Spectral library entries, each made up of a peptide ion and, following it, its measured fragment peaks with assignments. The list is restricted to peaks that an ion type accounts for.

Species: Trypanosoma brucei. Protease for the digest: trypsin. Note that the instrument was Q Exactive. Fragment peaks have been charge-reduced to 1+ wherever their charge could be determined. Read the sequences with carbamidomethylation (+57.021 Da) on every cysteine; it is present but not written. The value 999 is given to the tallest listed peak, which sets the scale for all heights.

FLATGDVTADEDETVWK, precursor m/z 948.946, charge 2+
102.0553	26 (imm E),
120.0812	557 (imm F),
129.1023	87 (y1-H2O),
130.0864	60 (y1-NH3),
147.1132	90 (y1),
159.0918	52 (imm W),
173.0921	183 (internal-AT),
185.1279	39 (internal-LA),
233.1649	999 (a2),
261.1596	839 (b2),
274.1028	240 (internal-TGD),
332.1968	201 (b3),
333.1927	430 (y2),
345.1413	179 (internal-ATGD),
373.1717	51 (internal-TGDV),
533.3086	99 (y4),
605.2929	33 (b6),
662.3520	74 (y5),
686.3560	32 (b7-H2O),
1021.4411	239 (y8),
1193.5304	581 (y10),
1464.6475	103 (y13),
1465.6281	101 (b14),
1618.7358	79 (y15-H2O)
Probability correct: 0.99